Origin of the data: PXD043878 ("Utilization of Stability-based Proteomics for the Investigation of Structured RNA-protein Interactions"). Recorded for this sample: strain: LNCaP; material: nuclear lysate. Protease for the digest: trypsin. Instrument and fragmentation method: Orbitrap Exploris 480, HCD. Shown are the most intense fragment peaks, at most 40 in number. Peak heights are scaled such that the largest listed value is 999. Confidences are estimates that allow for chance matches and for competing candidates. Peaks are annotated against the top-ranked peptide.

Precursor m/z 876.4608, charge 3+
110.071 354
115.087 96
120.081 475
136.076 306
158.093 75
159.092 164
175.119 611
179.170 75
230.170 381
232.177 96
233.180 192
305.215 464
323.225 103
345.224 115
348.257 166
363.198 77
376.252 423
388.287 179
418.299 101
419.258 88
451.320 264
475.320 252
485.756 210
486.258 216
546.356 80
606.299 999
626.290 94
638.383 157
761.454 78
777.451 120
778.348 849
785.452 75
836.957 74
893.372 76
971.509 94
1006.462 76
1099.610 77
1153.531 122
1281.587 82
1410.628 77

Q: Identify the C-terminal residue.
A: Arginine, written R.

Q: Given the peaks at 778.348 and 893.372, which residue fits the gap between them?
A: Observed 115.024, residue mass 115.027, matched to aspartate (D).

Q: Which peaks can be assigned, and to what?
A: 606.30 (y5) | 778.35 (y7) | 175.12 (y1) | 120.08 (immonium F) | 305.22 (cleaved tag) | 376.25 (b1) | 136.08 (immonium Y) | 475.32 (b2) | 348.26 (a1) | 159.09 (immonium W) | 638.38 (b3) | 1153.53 (y10) | 1281.59 (y11) | 363.20 (y3) | 1410.63 (y12) | 1006.46 (y9) | 893.37 (y8) | 158.09 (y1-NH3) | 785.45 (b4)

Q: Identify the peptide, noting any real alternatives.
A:
  [TMTpro]-AVYFK[TMTpro]EQFLDGDGWTSR (confidence 99%)

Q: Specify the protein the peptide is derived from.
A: Calreticulin (CALR, P27797), residues 20 to 36.

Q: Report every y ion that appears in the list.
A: y1, y3, y5, y7, y8, y9, y10, y11 and y12.